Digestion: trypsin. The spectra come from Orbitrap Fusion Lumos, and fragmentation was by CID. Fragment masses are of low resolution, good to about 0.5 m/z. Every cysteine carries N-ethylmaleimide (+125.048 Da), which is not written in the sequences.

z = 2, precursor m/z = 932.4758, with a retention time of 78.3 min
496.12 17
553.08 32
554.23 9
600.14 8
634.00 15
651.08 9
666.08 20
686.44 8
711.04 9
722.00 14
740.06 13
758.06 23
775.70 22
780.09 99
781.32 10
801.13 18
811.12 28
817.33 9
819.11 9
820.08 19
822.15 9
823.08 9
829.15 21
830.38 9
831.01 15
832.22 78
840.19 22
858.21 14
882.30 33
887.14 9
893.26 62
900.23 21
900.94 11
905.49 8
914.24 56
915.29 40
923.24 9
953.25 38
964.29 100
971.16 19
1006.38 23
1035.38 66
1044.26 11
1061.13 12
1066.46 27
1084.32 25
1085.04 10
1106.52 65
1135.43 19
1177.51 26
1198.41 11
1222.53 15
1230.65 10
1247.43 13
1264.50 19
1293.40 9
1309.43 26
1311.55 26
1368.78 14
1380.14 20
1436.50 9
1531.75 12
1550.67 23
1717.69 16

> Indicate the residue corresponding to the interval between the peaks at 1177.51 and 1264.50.
They sit 86.99 apart, and that matches serine (S) (residue mass 87.03).

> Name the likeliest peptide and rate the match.
SIIGGGDSAAAAINLGYADK, 99%

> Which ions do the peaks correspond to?
y9: 964.29
y7: 780.09
y18 2+: 832.22
y10: 1035.38
y11: 1106.52
y8: 893.26
b12-H2O: 953.25
b11-H2O: 882.30
y5: 553.08
b10-H2O: 811.12
b13-H2O: 1066.46
y12: 1177.51
b15: 1311.55
b13: 1084.32
b9: 758.06
y17: 1550.67
y17 2+: 775.70
b10: 829.15
b11: 900.23
y6: 666.08
y13: 1264.50
b12: 971.16
y4: 496.12
b19: 1717.69
y13-NH3: 1247.43
b9-H2O: 740.06
b17: 1531.75
b14: 1198.41
y5 M+1: 554.23
parent-H2O 2+: 923.24
y15: 1436.50
b15-H2O: 1293.40
b7: 600.14

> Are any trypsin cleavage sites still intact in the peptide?
Zero missed sites.

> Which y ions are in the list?
y4, y5, y6, y7, y8, y9, y10, y11, y12, y13, y15, y17 and y18.